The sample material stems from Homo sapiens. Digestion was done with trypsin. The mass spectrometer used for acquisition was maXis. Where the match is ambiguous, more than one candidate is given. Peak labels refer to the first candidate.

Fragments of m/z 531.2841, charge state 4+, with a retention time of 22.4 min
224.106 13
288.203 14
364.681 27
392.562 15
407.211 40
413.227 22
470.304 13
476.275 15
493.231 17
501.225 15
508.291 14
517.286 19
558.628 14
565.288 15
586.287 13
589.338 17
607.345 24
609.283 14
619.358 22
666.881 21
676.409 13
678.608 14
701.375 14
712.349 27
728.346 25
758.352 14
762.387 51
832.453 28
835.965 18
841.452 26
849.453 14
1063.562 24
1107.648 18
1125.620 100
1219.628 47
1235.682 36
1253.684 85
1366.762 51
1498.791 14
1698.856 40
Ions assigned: 1125.620 (y9), 1253.684 (y10), 1366.762 (y11), 1698.856 (y13-NH3), 407.211 (b3), 832.453 (y7), 607.345 (y5), 508.291 (y4), 609.283 (b4), 288.203 (y2)
Interpretation: SYRW[Oxidation]FLQHRPQVGYIR
Certainty: 0.85
Runners-up: something unlisted, 0.15
Formula: C99H144N30O23
Calculated mass: 2121.1021 Da
Bonds covered: 9 of 15
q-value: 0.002
Measured neutral mass: 2121.107 Da
Order not fixed by the main ion series: S1-R3, H8-R9, P10-Q11, G13-Y14, I15-R16